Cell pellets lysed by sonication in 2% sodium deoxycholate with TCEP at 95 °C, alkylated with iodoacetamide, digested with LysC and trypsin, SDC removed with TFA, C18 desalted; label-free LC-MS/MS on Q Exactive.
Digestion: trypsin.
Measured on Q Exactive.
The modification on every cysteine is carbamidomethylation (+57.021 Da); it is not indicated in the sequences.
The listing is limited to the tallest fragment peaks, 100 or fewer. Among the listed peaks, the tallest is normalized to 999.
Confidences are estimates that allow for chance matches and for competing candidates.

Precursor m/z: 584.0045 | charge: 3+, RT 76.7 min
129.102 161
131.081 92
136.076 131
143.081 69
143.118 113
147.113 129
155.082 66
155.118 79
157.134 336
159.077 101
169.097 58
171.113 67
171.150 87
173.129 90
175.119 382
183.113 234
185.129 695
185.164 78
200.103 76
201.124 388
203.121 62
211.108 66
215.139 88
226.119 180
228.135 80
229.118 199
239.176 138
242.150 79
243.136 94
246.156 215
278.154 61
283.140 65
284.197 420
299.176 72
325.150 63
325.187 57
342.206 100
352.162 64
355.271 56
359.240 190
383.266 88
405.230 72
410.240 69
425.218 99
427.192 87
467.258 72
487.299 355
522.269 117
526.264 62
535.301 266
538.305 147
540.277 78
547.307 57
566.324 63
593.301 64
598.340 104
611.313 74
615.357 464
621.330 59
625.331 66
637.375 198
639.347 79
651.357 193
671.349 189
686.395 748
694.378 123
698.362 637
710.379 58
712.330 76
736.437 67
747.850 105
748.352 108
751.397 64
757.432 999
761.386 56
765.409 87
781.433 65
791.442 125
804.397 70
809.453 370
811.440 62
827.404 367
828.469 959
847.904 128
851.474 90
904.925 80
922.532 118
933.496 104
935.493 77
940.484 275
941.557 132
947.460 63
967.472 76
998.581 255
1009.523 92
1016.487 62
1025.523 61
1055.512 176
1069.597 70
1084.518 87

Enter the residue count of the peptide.
19 residues in total.

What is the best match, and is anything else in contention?
IAVVGSGPAGLAAAQQLAR
ID confidence: 99%

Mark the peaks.
y1 = 175.12 | y2 = 246.16 | y3 = 359.24 | y4 = 487.30 | y5 = 615.36 | y6 = 686.40 | y7 = 757.43 | y8 = 828.47 | y9 = 941.56 | y10 = 998.58 | b2 = 185.13 | b3 = 284.20 | b4 = 383.27 | b10 = 809.45 | b11 = 922.53 | y8-NH3 = 811.44 | b10-H2O = 791.44 | a2 = 157.13 | a4 = 355.27 | int AA = 143.08 | int AV-CO = 143.12 | int GP = 155.08 | int PA = 169.10 | int AV = 171.11 | int AQ = 200.10 | int GPA = 226.12 | int QL = 242.15 | int GPAG = 283.14 | int PAGLA = 410.24
Probably mixed in: LDLEYGGVFR/2 at m/z 584.80, with b2 = 229.12 | y5 = 535.30 | y6 = 698.36 | b7 = 748.35 | y7 = 827.40 | y8 = 940.48 | y9 = 1055.51